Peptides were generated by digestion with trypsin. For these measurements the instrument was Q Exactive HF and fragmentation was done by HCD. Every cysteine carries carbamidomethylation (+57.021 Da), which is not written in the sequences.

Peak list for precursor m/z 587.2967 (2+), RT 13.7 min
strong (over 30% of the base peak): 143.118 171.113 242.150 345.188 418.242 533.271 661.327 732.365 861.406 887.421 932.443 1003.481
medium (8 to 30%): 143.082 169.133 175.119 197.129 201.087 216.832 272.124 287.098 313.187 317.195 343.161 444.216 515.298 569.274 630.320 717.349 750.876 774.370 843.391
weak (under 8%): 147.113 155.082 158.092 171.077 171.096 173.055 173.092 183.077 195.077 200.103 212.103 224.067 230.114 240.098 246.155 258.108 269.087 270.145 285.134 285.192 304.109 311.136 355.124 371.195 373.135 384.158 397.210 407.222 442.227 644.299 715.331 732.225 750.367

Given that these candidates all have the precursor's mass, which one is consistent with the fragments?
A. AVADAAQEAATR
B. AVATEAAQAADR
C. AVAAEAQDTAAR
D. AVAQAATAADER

AVAAEAQDTAAR (C). How many b and y ions does each candidate match? 6 for A, 5 for B, 14 for C and 5 for D.

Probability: 99%
Assignments: {"int(AA)": 143.082, "a2": 143.118, "int(TA-H2O)": 155.082, "y1-NH3": 158.092, "b2": 171.113, "int(TA)": 173.092, "y1": 175.119, "int(AE-H2O)": 183.077, "int(AQ)": 200.103, "int(AE)": 201.087, "b3": 242.150, "y2": 246.155, "int(AAE)": 272.124, "a4": 285.192, "b4": 313.187, "y3": 317.195, "int(AAEA)": 343.161, "int(VAAE)": 371.195, "y4": 418.242, "b5": 442.227, "y5": 533.271, "y6-NH3": 644.299, "y6": 661.327, "y7-NH3": 715.331, "y7": 732.365, "y8-H2O": 843.391, "y8": 861.406, "y9": 932.443, "y10": 1003.481}